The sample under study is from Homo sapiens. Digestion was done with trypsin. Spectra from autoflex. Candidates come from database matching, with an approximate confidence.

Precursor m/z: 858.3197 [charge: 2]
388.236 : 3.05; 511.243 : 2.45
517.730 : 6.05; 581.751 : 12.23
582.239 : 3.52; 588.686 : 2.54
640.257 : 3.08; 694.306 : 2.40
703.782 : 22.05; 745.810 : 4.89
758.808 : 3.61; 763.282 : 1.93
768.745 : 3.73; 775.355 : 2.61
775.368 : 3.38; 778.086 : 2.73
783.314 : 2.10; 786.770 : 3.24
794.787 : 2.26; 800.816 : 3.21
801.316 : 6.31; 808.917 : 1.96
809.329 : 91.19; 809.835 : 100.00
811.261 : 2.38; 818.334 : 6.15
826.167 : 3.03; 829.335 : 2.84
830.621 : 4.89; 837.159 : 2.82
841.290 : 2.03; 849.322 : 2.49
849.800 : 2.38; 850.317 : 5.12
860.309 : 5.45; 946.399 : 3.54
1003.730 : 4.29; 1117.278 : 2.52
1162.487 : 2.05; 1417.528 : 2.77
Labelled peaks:
388.236 y3 +GRR
775.368 y6 +EEE
1162.487 y9 +EEE
581.751 y9++
703.782 y11++ +ED
809.329 parent-H3PO4++
849.322 parent-H2O++
849.800 parent-NH3++
809.835 parent-H3PO4++ 13C
Likeliest peptide: AGT[Phospho]EDEEEEEEGRR
ID confidence: high, 90%
PTMs: phosphorylation on T3 | Molecular formula: C62H99N20O35P | Calculated mass: 1714.6319 Da | Precursor mass error: -4.1 ppm | From protein: Proteasome assembly chaperone 1 (PSMG1, O95456) | Protein positions: 16-29 | Protein's organism: Homo sapiens | Residues whose order the peaks leave open: A1-T3, E4-D5, G12-R14